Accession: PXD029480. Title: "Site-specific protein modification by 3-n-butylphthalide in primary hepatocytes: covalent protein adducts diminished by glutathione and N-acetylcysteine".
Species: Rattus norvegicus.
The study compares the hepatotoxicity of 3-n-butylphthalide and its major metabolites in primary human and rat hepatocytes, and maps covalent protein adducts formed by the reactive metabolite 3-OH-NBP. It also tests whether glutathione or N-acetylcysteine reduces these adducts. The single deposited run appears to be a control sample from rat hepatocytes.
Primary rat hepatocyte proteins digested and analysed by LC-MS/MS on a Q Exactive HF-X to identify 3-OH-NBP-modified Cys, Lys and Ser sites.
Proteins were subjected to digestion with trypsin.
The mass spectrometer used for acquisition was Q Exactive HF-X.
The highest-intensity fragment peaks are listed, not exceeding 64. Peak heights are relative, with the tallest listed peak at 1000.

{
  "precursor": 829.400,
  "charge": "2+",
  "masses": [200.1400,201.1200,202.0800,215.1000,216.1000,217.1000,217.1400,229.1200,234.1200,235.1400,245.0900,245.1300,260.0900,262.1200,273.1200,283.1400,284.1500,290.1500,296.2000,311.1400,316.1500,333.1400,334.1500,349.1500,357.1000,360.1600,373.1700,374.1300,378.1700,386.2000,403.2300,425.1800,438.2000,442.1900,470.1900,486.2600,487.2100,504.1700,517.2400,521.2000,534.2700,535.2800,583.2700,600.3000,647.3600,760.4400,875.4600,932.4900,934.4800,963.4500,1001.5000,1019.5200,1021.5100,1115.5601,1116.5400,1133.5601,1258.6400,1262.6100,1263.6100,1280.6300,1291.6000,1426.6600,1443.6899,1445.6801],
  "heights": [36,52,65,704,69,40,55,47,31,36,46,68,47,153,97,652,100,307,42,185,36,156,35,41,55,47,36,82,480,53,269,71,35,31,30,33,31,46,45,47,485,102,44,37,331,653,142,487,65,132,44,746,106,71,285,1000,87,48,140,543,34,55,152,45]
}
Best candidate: DVYFNSGDLLMIDR
Certainty: very high
Runners-up: none close
PTMs: none | Calculated monoisotopic mass: 1656.7818 Da | Matched intensity: 77% | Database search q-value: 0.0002 | Peptide ends: one end was not made by the enzyme | Stretches of unproven order: D1-V2, D13-R14
Peak assignments:
- 1133.5601: y10
- 1019.5200: y9
- 215.1000: b2
- 760.4400: y6
- 1280.6300: y11
- 932.4900: y8
- 534.2700: y4
- 378.1700: b3
- 647.3600: y5
- 290.1500: y2
- 1116.5400: y10-NH3
- 403.2300: y3
- 311.1400: internal-YF
- 262.1200: internal-FN
- 1443.6899: y12
- 875.4600: y7
- 1263.6100: y11-NH3
- 273.1200: y2-NH3
- 374.1300: internal-NSGD
- 425.1800: internal-YFN
- 1115.5601: y10-H2O
- 245.1300: internal-LM
- 1426.6600: y12-NH3
- 386.2000: y3-NH3
- 1262.6100: y11-H2O
- 360.1600: b3-H2O
- 260.0900: internal-SGD
- 229.1200: internal-DL
- 517.2400: y4-NH3
- 1001.5000: y9-H2O
- 349.1500: internal-FNS
- 373.1700: internal-SGDL